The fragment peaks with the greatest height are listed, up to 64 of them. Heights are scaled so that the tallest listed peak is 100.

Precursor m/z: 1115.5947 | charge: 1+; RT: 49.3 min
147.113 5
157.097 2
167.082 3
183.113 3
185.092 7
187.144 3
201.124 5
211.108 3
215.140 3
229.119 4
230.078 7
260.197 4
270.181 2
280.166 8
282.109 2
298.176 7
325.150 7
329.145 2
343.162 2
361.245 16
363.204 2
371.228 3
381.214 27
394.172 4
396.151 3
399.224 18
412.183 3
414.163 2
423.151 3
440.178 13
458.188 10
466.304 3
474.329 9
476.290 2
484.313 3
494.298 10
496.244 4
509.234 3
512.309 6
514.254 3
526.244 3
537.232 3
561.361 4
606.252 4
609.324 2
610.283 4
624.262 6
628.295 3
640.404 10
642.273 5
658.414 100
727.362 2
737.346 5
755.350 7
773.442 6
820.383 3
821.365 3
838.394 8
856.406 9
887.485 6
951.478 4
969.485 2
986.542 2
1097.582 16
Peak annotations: 147.113 y1 +K; 260.197 y2 +I; 361.245 y3 +T; 474.329 y4 +L; 561.361 y5 +S; 658.414 y6 +P; 773.442 y7 +D; 887.485 y8 +N; 229.119 b2 +EV; 343.162 b3 +N; 458.188 b4 +D; 642.273 b6 +PS; 856.406 b8 +LT; 969.485 b9 +I; 640.404 y6-H2O; 537.232 b5-H2O; 624.262 b6-H2O; 737.346 b7-H2O; 838.394 b8-H2O; 951.478 b9-H2O; 201.124 a2; 1097.582 p-H2O; 157.097 int. PS-CO; 167.082 int. PS-H2O; 185.092 int. PS; 187.144 int. LT-CO; 215.140 int. LT; 230.078 int. ND; 280.166 int. PSL-H2O; 298.176 int. PSL; 329.145 int. VND; 399.224 int. PSLT; 414.163 int. NDPS; 512.309 int. PSLTI
Rank 1: EVNDPSLTIK (prob. 0.99)
Modified residues: none
Error: +0.4 ppm
Backbone bonds with an ion: 8 of 9
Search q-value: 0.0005
Source protein: Cytochrome c oxidase subunit 2 (MT-CO2, P00403)
Location: 89-98
Protein's organism: Homo sapiens
Observed mass: 1114.587 Da
Order not fixed by the main ion series: E1-V2

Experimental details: Sample source (organism): Homo sapiens. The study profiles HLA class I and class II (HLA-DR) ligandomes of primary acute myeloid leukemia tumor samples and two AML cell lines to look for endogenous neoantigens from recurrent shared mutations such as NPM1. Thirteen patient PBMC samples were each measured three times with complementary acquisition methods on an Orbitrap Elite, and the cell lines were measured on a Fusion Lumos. Experimental condition: clinical group: acute myeloid leukemia; extract: HLA-bound peptides (immunoprecipitation). These are peptides measured without any protease digest. The experiment used HCD for fragmentation.